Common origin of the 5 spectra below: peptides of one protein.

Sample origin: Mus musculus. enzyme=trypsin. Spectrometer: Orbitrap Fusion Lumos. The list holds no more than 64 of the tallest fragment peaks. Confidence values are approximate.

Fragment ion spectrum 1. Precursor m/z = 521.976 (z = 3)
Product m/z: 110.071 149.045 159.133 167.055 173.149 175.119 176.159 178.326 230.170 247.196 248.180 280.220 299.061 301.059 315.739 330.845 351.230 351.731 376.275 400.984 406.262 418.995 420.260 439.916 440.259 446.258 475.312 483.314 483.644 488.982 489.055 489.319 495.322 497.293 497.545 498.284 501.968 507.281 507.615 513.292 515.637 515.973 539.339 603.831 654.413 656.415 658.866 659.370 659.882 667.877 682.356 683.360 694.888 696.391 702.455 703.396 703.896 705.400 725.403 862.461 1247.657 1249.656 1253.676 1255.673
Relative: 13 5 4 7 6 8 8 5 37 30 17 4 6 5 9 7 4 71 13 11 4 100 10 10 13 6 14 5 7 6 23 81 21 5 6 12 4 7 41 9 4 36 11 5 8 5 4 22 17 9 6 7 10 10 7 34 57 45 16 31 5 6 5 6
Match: (tmt)-K(tmt)DHGEYK(tmt) - 95%
Explained peaks: b2(2+) at 351.731, whole tag at 230.170, p-18(3+) at 515.973, y5 at 862.461, y4 at 725.403, H immonium at 110.071, y1 at 376.275, b4-17(2+) at 440.259, y2 at 539.339, b3(2+) at 420.260, b5(2+) at 513.292, b2 at 702.455

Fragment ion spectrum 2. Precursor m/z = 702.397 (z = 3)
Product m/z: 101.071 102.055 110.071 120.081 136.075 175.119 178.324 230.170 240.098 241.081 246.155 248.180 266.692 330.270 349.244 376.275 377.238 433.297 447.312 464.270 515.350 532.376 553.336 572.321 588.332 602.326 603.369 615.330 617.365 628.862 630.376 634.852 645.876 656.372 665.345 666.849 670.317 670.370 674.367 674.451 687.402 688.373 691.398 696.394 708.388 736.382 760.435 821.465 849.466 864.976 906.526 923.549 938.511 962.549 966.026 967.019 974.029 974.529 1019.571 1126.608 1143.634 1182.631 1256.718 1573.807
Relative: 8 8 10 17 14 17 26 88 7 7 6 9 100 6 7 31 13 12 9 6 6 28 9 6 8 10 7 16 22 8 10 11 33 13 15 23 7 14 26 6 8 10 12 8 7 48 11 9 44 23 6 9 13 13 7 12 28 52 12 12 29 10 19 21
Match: (tmt)-FSGGSAIIGYYLDK(tmt)R - 99%
Explained peaks: y2(2+) at 266.692, whole tag at 230.170, b6 at 736.382, b7 at 849.466, y7 at 1143.634, y2 at 532.376, y14(2+) at 864.976, b13 at 1573.807, y8 at 1256.718, y1 at 175.119, F immonium at 120.081, b5 at 665.345, Y immonium at 136.075, b1 at 377.238, b8 at 962.549, y7-17 at 1126.608, b9 at 1019.571, y3-17 at 630.376, b10 at 1182.631, y13(2+) at 821.465, y5 at 923.549, p-18(3+) at 696.394, y8(2+) at 628.862, a1 at 349.244, a6 at 708.388, b2 at 464.270, y7(2+) at 572.321, y5-17 at 906.526, y2-17 at 515.350

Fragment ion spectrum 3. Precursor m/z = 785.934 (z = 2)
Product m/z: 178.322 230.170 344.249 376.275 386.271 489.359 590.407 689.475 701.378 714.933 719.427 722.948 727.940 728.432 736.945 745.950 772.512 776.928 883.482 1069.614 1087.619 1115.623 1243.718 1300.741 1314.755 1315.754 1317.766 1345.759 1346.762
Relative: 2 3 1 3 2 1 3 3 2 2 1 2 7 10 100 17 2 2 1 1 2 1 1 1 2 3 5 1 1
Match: (tmt)-REGET(ph)VTLK(tmt) - 99%
Explained peaks: p-98(2+) at 736.945, y4 at 689.475, whole tag at 230.170, y1 at 376.275, y3 at 590.407, b4 at 701.378, b1 at 386.271, y8-98 at 1087.619, p-18(2+) at 776.928, y5-98 at 772.512, b6-98 at 883.482, y2 at 489.359

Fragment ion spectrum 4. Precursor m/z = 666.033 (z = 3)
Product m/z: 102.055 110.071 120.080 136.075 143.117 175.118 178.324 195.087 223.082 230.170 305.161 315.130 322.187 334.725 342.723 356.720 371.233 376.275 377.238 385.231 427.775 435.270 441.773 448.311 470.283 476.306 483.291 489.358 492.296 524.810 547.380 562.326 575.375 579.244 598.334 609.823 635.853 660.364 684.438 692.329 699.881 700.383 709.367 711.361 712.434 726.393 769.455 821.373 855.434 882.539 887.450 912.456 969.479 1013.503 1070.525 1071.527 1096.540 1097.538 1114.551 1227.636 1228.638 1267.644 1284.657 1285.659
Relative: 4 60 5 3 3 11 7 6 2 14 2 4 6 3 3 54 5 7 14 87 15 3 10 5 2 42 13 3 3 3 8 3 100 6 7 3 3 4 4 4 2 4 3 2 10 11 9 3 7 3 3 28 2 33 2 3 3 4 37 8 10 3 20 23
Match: (tmt)-FVVHGLTTGEQYIFR - 99%
Explained peaks: b3 at 575.375, b5(2+) at 385.231, H immonium at 110.071, b4(2+) at 356.720, b2 at 476.306, y9 at 1114.551, y8 at 1013.503, y7 at 912.456, y11+i at 1285.659, y11 at 1284.657, b1 at 377.238, whole tag at 230.170, b7-18(2+) at 483.291, y5 at 726.393, y1 at 175.118, b6(2+) at 441.773, b4 at 712.434, y10+i at 1228.638, b5 at 769.455, y10 at 1227.636, a3 at 547.380, y4 at 598.334, y6 at 855.434, y2 at 322.187, HG internal at 195.087, F immonium at 120.080, a2 at 448.311, a4 at 684.438, E immonium at 102.055, b11(2+)+i at 700.383, y9-18+i at 1097.538, GEQ internal at 315.130, b10(2+) at 635.853, y3 at 435.270, y9-18 at 1096.540, y5-17 at 709.367, b9-18(2+) at 562.326, b7(2+) at 492.296, b6 at 882.539, Y immonium at 136.075, y2-17 at 305.161, b11(2+) at 699.881, y12(2+) at 711.361

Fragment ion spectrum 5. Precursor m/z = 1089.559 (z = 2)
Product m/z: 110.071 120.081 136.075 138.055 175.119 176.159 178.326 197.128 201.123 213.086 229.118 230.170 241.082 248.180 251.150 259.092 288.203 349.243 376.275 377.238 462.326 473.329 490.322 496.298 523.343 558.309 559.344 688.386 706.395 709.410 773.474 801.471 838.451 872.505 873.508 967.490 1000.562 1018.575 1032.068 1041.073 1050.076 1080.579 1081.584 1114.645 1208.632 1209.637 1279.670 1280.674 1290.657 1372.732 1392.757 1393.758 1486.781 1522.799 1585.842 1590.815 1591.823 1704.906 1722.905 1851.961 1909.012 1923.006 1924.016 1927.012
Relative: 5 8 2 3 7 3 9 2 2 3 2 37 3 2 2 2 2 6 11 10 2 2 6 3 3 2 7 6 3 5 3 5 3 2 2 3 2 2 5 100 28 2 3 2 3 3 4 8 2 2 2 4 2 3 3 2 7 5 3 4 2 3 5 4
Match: (tmt)-FLS(ph)ELAQLEENVHLAR - 99%
Explained peaks: whole tag at 230.170, b1 at 377.238, F immonium at 120.081, y1 at 175.119, b3-98 at 559.344, b2 at 490.322, b4-98 at 688.386, a1 at 349.243, H immonium at 110.071, b5-98 at 801.471, y6 at 709.410, y11 at 1279.670, y10+i at 1209.637, y10 at 1208.632, y8 at 967.490, y4 at 496.298, y9+i at 1081.584, y7 at 838.451, b7-98 at 1000.562, y9 at 1080.579, y14-98 at 1590.815, y12 at 1392.757, a2 at 462.326, b6-98 at 872.505

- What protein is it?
  Myomesin 2 (Myom2, Q14BI5).

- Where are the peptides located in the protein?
  FLSELAQLEENVHLAR (104-119), REGETVTLK (290-298), FVVHGLTTGEQYIFR (669-683), FSGGSAIIGYYLDKR (736-750), KDHGEYK (1193-1199).

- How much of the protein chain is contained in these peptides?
  A total of 62 of 1463 residues (4%).